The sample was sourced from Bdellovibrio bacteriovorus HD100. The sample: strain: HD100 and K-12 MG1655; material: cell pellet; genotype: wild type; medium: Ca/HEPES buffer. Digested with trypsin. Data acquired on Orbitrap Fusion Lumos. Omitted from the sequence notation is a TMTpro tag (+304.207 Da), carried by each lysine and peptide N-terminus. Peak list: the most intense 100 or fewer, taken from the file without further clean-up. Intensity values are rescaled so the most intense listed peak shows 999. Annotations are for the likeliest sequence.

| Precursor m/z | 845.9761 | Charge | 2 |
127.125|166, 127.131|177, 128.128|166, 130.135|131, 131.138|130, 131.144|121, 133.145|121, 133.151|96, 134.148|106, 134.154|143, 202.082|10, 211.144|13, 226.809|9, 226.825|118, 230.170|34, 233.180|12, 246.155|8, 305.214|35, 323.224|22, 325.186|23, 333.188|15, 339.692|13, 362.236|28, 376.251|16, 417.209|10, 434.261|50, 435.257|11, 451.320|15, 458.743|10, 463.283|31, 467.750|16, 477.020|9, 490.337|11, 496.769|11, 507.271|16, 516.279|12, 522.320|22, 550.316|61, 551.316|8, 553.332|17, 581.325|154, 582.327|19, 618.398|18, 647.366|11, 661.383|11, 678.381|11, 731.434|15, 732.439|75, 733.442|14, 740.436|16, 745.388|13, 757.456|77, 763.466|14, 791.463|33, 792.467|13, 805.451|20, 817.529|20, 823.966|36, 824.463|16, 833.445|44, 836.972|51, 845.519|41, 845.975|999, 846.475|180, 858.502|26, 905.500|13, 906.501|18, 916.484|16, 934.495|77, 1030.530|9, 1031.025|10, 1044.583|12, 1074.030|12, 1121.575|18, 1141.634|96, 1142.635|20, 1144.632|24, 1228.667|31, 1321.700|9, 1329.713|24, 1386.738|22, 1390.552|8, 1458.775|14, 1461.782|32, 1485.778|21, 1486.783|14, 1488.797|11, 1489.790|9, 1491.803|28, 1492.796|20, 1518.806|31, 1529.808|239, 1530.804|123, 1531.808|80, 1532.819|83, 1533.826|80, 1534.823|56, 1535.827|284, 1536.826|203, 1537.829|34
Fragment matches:
845.98	prec++
846.48	prec++ iso1
127.13	reporter
127.13	reporter
128.13	reporter
134.15	reporter
130.14	reporter
131.14	reporter
133.15	reporter
131.14	reporter
134.15	reporter
133.15	reporter
1141.63	y10
757.46	y7
934.50	b6
550.32	b3
836.97	prec-H2O++
833.45	b5
305.21	intact tag
463.28	b2
1228.67	y11
362.24	b1
858.50	y8
1144.63	b8
1329.71	y12
522.32	a3
1142.64	y10 iso1
805.45	a5
906.50	a6
916.48	b6-H2O
333.19	y3
1044.58	y9
647.37	b4
417.21	y4-NH3
551.32	b3 iso1
246.16	y2
Peptide candidates:
1. GTSPWTPLITSAR: almost certain, 99%
Elemental formula: C70[13C]7H124N18[15N]2O22
Calculated monoisotopic mass: 1689.9375 Da
Precursor mass error: +0.1 ppm
Intensity explained: 58%
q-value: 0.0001
Protein: 2-hydroxymuconic semialdehyde dehydrogenase (Bd0581, Q6MQ98)
Protein positions: 305-317
Taxon: Bdellovibrio bacteriovorus
Neutral mass: 1689.938 Da
Order not fixed by the main ion series: P7-L8, I9-T10, A12-R13